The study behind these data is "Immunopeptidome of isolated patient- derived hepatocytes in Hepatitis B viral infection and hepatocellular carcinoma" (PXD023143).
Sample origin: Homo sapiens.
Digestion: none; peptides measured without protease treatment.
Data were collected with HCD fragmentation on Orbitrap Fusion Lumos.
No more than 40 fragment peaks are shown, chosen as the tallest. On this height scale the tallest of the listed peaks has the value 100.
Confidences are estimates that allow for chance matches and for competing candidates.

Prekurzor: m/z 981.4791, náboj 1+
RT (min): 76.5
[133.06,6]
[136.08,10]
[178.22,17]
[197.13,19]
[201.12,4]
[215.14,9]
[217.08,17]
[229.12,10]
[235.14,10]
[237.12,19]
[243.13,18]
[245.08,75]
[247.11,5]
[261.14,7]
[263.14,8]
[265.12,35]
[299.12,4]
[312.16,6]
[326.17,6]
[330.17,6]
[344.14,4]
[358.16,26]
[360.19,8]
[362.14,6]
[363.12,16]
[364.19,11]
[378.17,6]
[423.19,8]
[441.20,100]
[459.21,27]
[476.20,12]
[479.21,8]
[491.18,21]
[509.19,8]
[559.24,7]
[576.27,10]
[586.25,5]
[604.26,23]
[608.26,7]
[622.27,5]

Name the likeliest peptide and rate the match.
DEITYVEL
Estimated confidence: very strong, 99%

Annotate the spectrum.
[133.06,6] none
[136.08,10] imm Y
[178.22,17] none
[197.13,19] IT-H2O internal
[201.12,4] VE-CO internal
[215.14,9] IT internal
[217.08,17] a2
[229.12,10] VE internal
[235.14,10] YV-CO internal
[237.12,19] TY-CO internal
[243.13,18] y2-H2O
[245.08,75] b2
[247.11,5] TY-H2O internal
[261.14,7] y2
[263.14,8] YV internal
[265.12,35] TY internal
[299.12,4] none
[312.16,6] none
[326.17,6] none
[330.17,6] a3
[344.14,4] none
[358.16,26] b3
[360.19,8] none
[362.14,6] none
[363.12,16] none
[364.19,11] TYV internal
[378.17,6] none
[423.19,8] none
[441.20,100] b4-H2O
[459.21,27] b4
[476.20,12] none
[479.21,8] none
[491.18,21] none
[509.19,8] none
[559.24,7] none
[576.27,10] none
[586.25,5] none
[604.26,23] b5-H2O
[608.26,7] none
[622.27,5] b5

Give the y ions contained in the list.
y2.